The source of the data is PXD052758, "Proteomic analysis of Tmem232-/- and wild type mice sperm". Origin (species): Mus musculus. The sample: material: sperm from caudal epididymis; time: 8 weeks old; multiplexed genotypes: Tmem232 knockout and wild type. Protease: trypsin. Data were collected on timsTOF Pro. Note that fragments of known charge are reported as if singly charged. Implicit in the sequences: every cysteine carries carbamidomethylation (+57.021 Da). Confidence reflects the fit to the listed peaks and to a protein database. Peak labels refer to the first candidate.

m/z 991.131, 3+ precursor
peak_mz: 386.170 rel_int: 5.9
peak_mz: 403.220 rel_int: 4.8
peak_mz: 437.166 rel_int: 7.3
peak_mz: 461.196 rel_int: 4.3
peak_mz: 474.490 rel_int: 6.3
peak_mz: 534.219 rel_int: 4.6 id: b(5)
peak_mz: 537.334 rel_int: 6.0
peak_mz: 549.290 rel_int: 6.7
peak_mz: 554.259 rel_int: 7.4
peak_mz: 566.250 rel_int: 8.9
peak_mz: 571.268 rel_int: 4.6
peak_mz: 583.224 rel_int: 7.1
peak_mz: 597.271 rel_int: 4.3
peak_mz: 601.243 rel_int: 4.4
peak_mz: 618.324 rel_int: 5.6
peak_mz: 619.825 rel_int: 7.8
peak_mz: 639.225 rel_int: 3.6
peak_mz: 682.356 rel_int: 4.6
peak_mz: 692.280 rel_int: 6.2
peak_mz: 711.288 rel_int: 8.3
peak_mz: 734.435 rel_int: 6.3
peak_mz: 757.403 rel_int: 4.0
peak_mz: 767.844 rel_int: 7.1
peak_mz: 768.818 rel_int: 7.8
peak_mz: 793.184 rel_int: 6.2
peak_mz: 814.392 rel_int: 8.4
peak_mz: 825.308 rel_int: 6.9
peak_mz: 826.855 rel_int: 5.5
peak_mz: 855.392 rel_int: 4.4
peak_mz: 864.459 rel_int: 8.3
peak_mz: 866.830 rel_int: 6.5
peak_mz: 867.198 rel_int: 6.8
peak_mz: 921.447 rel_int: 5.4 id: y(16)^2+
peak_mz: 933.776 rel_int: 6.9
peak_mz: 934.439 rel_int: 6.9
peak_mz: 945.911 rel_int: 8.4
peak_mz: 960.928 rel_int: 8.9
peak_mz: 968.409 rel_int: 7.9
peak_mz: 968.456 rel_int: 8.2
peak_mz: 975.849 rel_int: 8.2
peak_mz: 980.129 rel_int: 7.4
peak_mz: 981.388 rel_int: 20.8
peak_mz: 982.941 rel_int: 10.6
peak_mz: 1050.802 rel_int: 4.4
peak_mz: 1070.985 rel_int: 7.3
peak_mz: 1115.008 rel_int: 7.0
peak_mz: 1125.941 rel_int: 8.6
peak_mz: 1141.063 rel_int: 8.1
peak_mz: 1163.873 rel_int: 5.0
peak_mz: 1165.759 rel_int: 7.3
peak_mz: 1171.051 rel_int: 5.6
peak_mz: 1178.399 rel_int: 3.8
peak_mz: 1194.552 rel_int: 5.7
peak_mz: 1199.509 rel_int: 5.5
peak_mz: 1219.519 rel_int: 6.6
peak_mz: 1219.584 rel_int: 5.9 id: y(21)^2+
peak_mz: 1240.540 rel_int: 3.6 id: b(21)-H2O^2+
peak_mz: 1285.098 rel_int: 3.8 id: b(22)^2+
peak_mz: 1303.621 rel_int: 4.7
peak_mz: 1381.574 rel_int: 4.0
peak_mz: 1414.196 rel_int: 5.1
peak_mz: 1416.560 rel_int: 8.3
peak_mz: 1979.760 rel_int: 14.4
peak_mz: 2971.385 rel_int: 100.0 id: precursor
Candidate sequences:
1. ATTEMVLSHCPEDVELCHQFIAAGQK, 60%